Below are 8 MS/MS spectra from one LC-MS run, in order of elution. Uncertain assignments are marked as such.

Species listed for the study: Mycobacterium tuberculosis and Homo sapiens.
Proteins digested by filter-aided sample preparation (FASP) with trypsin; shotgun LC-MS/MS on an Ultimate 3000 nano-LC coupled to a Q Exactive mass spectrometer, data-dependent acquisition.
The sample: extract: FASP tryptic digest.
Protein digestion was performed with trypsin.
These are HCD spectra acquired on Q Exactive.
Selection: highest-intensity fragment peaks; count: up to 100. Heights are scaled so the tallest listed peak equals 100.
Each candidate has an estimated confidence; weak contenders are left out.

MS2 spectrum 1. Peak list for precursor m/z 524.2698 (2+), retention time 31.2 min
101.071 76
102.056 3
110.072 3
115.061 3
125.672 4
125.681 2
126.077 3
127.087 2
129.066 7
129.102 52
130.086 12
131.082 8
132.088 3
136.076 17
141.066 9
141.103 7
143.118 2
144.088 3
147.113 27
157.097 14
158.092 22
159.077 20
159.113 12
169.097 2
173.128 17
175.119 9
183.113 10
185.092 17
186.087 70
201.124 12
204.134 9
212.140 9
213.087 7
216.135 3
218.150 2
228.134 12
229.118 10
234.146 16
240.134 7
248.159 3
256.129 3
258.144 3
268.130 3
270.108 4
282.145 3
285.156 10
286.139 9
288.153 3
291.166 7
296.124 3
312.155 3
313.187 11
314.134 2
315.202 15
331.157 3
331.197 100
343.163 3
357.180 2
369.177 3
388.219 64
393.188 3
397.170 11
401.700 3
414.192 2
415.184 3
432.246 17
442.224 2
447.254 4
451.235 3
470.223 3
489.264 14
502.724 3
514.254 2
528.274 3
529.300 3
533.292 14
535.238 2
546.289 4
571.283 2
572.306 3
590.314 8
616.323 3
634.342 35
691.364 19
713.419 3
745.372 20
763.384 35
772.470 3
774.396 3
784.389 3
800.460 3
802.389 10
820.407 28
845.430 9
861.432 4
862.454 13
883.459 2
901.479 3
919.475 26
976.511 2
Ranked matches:
* (+57.02)-AGVETTTPSK (fair)
Matched peaks: 101.071 a(1) | 102.056 immonium E | 129.066 b(1) | 129.102 y(1)-18 | 130.086 y(1)-17 | 147.113 y(1) | 157.097 internal GV | 158.092 a(2) | 185.092 internal PS | 186.087 b(2) | 201.124 internal VE-28 | 216.135 y(2)-18 | 229.118 internal VE | 234.146 y(2) | 258.144 y(5)-18^2 | 268.130 internal GVE-18 | 285.156 b(3) | 286.139 internal GVE | 313.187 y(3)-18 | 331.197 y(3) | 432.246 y(4) | 451.235 y(9)-18^2 | 533.292 y(5) | 634.342 y(6) | 745.372 y(7)-18 | 763.384 y(7) | 845.430 y(8)-17 | 862.454 y(8) | 919.475 y(9)

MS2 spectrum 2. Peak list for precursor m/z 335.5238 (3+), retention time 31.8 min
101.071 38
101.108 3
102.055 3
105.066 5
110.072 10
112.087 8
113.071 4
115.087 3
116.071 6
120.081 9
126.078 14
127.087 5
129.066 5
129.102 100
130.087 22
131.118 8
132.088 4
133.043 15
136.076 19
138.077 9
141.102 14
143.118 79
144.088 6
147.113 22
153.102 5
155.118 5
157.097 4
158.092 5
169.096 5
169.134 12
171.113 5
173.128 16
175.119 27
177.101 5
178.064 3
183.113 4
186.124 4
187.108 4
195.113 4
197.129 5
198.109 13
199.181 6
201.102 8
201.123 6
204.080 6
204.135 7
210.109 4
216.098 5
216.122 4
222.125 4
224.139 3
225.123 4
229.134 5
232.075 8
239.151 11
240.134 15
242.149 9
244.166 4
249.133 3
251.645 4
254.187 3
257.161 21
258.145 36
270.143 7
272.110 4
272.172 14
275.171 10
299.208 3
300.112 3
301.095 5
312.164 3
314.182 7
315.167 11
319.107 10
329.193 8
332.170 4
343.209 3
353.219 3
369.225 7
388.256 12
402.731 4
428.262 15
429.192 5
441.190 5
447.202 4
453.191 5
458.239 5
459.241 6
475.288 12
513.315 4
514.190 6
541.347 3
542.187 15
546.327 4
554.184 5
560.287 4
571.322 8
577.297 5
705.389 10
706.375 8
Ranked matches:
* (+57.02)-LKC(+57.02)ASLQK (fair)
* LK(+57.02)C(+57.02)ASLQK (speculative)
Localization is not certain.
Matched peaks, assuming the first: 101.071 immonium Q | 101.108 immonium K | 129.102 y(1)-18 | 130.087 y(1)-17 | 133.043 immonium C(cam) | 141.102 b(2)-18^2 | 143.118 a(1) | 147.113 y(1) | 171.113 b(1) | 257.161 y(2)-18 | 258.145 y(2)-17 | 275.171 y(2) | 299.208 b(2) | 301.095 internal C(+57.02)AS-18 | 319.107 internal C(+57.02)AS | 388.256 y(3) | 447.202 internal KC(+57.02)AS | 459.241 b(3) | 475.288 y(4) | 546.327 y(5)

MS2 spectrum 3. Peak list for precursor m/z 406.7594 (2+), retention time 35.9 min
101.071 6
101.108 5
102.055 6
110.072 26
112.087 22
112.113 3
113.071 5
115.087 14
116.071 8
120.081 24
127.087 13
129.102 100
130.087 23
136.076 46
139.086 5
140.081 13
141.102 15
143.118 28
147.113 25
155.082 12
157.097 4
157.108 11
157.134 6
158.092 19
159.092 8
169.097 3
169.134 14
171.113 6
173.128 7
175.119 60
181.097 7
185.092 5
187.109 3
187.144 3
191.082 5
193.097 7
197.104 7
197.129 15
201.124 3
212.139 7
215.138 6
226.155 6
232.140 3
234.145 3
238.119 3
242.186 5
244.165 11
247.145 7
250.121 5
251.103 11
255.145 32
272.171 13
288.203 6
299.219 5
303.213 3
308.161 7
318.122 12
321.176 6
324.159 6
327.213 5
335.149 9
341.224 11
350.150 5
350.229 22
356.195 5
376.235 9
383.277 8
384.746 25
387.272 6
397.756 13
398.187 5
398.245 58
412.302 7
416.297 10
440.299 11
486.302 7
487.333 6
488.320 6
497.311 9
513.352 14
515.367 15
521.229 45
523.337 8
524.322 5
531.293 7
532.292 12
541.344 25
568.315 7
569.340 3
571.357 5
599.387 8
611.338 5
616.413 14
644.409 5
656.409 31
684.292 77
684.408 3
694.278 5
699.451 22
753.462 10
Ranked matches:
* RGILTPR (firm)
Matched peaks: 112.087 immonium R-17 | 157.108 y(1)-18 | 158.092 y(1)-17 | 175.119 y(1) | 197.104 b(2)-17 | 212.139 b(4)-17^2 | 255.145 y(2)-17 | 272.171 y(2) | 299.219 a(3) | 327.213 b(3) | 356.195 y(3)-17 | 397.756 parent-18^2 | 398.245 parent-17^2 | 412.302 a(4) | 440.299 b(4) | 486.302 y(4) | 513.352 a(5) | 523.337 b(5)-18 | 524.322 b(5)-17 | 541.344 b(5) | 599.387 y(5) | 656.409 y(6)

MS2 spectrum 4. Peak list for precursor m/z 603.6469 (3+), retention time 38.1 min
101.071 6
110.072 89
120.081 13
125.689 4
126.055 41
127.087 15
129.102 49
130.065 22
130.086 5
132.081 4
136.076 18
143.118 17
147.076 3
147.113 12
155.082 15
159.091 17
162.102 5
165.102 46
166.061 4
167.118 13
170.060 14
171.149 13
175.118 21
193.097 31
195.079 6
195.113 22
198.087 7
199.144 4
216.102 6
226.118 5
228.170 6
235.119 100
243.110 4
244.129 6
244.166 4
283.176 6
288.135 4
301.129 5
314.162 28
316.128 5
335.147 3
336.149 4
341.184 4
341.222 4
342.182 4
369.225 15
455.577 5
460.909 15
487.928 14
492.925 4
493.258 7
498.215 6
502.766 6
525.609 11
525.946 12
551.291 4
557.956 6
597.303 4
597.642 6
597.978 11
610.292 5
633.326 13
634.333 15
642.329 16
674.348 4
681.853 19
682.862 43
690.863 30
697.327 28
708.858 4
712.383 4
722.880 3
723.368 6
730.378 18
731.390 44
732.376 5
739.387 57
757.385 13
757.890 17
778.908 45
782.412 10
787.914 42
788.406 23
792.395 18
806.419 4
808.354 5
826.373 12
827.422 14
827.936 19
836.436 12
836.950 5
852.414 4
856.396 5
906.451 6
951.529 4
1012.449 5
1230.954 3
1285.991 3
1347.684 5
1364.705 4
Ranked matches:
* HPPP(+15.99)PPFQNQQRPPR (tentative)
* HPP(+15.99)PPPFQNQQRPPR (speculative)
Localization is not certain.
Matched peaks, assuming the first: 101.071 immonium Q | 110.072 immonium H | 120.081 immonium F | 175.118 y(1) | 235.119 b(2) | 314.162 b(3)-18 | 342.182 internal PPF | 369.225 y(3) | 493.258 y(12)^3 | 525.609 y(13)^3 | 525.946 y(13)^3 M+1 | 597.642 parent-18^3 | 597.978 parent-17^3 | 634.333 y(10)^2 | 674.348 y(11)-17^2 | 682.862 y(11)^2 | 697.327 internal P(+15.99)PPFQN | 739.387 y(12)^2 | 787.914 y(13)^2 | 827.936 y(14)-17^2 | 836.436 y(14)^2 | 1347.684 y(11)-17 | 1364.705 y(11)

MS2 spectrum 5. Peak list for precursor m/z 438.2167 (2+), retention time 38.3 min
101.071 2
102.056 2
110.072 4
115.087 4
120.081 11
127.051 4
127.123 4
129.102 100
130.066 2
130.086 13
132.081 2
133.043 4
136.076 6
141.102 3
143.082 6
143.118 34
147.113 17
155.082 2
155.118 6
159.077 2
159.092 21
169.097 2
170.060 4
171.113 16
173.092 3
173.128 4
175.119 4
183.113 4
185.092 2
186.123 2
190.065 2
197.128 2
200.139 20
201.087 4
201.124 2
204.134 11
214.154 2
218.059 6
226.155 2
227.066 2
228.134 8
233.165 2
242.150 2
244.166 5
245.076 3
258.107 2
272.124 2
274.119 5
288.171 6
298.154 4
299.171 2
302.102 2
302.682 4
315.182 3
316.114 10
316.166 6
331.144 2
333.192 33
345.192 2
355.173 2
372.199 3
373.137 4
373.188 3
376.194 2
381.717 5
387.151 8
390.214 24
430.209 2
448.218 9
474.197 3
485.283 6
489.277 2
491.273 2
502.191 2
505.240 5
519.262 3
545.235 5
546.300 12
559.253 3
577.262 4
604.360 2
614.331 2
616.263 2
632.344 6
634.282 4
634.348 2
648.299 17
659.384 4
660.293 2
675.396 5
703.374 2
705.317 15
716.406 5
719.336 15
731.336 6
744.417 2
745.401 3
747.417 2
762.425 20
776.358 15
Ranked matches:
* (+57.02)-VAAEDWK (fair)
Matched peaks: 102.056 immonium E | 129.102 a(1) | 130.086 y(1)-17 | 147.113 y(1) | 159.092 immonium W | 200.139 a(2) | 228.134 b(2) | 272.124 internal AAE | 299.171 b(3) | 315.182 y(2)-18 | 316.114 internal AED | 316.166 y(2)-17 | 333.192 y(2) | 387.151 internal AAED | 430.209 y(3)-18 | 448.218 y(3) | 502.191 internal AEDW | 559.253 y(4)-18 | 577.262 y(4) | 648.299 y(5) | 719.336 y(6)

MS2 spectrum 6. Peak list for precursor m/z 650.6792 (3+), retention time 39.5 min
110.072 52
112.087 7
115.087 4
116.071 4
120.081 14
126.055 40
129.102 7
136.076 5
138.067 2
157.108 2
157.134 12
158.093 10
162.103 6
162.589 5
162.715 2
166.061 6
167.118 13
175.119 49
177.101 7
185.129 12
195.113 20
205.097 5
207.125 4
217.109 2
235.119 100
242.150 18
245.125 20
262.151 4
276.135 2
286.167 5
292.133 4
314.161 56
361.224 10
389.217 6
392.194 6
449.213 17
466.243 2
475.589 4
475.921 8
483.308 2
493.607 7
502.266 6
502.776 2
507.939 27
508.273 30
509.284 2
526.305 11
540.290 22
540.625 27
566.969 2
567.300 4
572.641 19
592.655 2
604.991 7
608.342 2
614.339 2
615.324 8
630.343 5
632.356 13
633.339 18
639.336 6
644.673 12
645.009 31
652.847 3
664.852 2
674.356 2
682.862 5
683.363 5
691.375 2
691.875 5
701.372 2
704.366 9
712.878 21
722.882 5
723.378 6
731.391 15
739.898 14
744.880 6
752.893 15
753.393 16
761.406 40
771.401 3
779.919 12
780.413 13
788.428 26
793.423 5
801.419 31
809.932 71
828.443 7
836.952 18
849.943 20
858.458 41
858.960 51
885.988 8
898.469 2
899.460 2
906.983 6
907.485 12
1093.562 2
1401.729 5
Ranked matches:
* HPPPPPFQNQQRPPR(+0.98)R (good)
Matched peaks: 110.072 immonium H | 112.087 immonium R-17 | 120.081 immonium F | 157.108 y(1)-18 | 158.093 y(1)-17 | 167.118 internal PP-28 | 175.119 y(1) | 195.113 internal PP | 207.125 a(2) | 217.109 b(2)-18 | 235.119 b(2) | 276.135 internal FQ | 314.161 b(3)-18 | 389.217 internal PPPP | 509.284 y(4)-17 | 526.305 y(4) | 540.290 y(13)^3 | 540.625 y(13)^3 M+1 | 572.641 y(14)^3 | 604.991 y(15)^3 | 633.339 internal PPPPPF | 644.673 parent-18^3 | 645.009 parent-17^3 | 704.366 y(11)-17^2 | 712.878 y(11)^2 | 752.893 y(12)-17^2 | 753.393 y(12)-17^2 M+1 | 761.406 y(12)^2 | 801.419 y(13)-17^2 | 809.932 y(13)^2 | 849.943 y(14)-17^2 | 858.458 y(14)^2 | 858.960 y(14)^2 M+1 | 906.983 y(15)^2 | 907.485 y(15)^2 M+1

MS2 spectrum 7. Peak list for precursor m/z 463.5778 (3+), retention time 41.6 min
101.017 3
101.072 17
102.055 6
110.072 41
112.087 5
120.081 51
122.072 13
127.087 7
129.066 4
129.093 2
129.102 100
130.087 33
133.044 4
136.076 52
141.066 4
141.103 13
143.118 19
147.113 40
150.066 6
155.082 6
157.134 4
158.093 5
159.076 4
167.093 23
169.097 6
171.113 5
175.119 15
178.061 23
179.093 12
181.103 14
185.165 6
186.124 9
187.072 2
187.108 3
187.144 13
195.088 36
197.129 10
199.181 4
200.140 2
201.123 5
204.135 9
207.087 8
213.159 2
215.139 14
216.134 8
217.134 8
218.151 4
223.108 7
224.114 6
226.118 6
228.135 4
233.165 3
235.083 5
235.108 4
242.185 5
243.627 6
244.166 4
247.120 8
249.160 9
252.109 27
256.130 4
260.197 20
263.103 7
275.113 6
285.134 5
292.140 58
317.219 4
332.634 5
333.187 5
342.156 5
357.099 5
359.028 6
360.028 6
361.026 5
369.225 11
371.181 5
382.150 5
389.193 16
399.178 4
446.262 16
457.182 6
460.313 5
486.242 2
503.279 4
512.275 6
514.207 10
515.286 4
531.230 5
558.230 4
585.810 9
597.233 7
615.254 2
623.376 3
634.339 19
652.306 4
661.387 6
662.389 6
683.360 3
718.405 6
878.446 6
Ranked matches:
* GHFD(+57.02)TLSKGELK (speculative)
* GH(+57.02)FDTLSKGELK (speculative)
* GHFDTLSKGE(+57.02)LK (speculative)
* (+57.02)-GHFDTLSKGELK (speculative)
Localization is not certain.
Matched peaks, assuming the first: 102.055 immonium E | 110.072 immonium H | 120.081 immonium F | 129.102 y(1)-18 | 130.087 y(1)-17 | 147.113 y(1) | 167.093 a(2) | 195.088 b(2) | 242.185 y(2)-18 | 260.197 y(2) | 342.156 b(3) | 399.178 b(7)-18^2 | 446.262 y(4) | 457.182 internal HFD(+57.02) | 514.207 b(4) | 515.286 y(9)-18^2 | 558.230 internal HFD(+57.02)T | 615.254 b(5) | 661.387 y(6)

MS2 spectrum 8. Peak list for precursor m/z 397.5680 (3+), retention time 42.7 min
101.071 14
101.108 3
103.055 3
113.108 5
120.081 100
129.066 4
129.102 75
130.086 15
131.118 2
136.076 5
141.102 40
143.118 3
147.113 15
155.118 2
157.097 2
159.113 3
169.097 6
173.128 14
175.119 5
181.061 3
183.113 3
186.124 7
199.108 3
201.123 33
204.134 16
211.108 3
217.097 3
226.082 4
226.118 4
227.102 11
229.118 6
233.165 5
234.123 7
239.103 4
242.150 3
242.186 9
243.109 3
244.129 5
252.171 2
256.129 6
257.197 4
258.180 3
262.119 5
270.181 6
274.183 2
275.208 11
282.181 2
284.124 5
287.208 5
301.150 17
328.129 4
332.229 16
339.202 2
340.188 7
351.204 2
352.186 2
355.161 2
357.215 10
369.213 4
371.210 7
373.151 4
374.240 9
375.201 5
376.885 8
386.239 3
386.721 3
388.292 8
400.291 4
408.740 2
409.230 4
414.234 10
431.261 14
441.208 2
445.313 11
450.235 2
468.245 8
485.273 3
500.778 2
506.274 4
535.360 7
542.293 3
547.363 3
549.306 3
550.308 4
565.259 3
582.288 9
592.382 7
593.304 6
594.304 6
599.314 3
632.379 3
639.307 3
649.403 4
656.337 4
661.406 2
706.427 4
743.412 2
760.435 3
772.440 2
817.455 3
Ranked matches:
* (+57.02)-KDLQNFLKK (tentative)
* K(+57.02)DLQNFLKK (speculative)
* KDLQNFLK(+57.02)K (speculative)
Localization is not certain.
Matched peaks, assuming the first: 101.071 immonium Q | 101.108 immonium K | 120.081 immonium F | 129.102 y(1)-18 | 130.086 y(1)-17 | 147.113 y(1) | 186.124 b(1) | 199.108 b(3)-17^2 | 257.197 y(2)-18 | 258.180 y(2)-17 | 275.208 y(2) | 284.124 b(2)-17 | 301.150 b(2) | 375.201 internal NFL | 386.239 a(3) | 388.292 y(3) | 414.234 b(3) | 450.235 b(7)-17^2 | 535.360 y(4) | 542.293 b(4) | 632.379 y(5)-17 | 639.307 b(5)-17 | 649.403 y(5) | 656.337 b(5) | 760.435 y(6)-17